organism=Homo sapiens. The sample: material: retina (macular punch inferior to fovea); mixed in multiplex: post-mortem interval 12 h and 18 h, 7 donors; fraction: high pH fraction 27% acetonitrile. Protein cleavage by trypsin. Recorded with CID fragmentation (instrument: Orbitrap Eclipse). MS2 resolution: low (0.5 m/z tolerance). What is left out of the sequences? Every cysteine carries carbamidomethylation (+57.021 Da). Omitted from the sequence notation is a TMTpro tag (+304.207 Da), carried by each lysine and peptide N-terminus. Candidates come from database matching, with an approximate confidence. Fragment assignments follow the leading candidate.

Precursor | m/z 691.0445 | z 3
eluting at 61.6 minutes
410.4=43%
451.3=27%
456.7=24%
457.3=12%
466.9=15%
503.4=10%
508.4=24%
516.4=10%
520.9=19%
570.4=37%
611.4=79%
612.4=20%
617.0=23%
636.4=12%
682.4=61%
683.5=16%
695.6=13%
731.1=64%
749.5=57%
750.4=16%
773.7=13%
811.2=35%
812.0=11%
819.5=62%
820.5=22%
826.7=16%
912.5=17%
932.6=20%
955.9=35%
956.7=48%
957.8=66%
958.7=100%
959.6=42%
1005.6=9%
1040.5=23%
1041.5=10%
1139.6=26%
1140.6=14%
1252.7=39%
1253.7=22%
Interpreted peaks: 451.3 = y(1) | 611.4 = y(2) | 682.4 = y(3) | 819.5 = y(4) | 410.4 = y(4)^2+ | 932.6 = y(5) | 466.9 = y(5)^2+ | 516.4 = y(6)^2+ | 826.7 = y(11)^2+ | 636.4 = b(3) | 749.5 = b(4) | 912.5 = b(5) | 1040.5 = b(6) | 520.9 = b(6)^2+ | 1139.6 = b(7) | 570.4 = b(7)^2+ | 1252.7 = b(8) | 695.6 = b(9)^2+ | 731.1 = b(10)^2+ | 811.2 = b(11)^2+ | 612.4 = y(2) M+1 | 683.5 = y(3) M+1 | 750.4 = b(4) M+1 | 820.5 = y(4) M+1 | 1041.5 = b(6) M+1 | 1140.6 = b(7) M+1 | 1253.7 = b(8) M+1
Candidate: DSELYQVLHACK
Probability: 99%
Lower-ranked matches: none close
PTMs: only the fixed ones; Chemical formula: C79[13C]14H149N19[15N]4O27S; Error: +2.5 ppm; Bond coverage: 10 of 11; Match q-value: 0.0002; From protein: Dihydropyrimidinase-related protein 5 (DPYSL5, Q9BPU6); Residues: 171-182; Neutral mass: 2070.112 Da; Residues the ladder does not order: S2-E3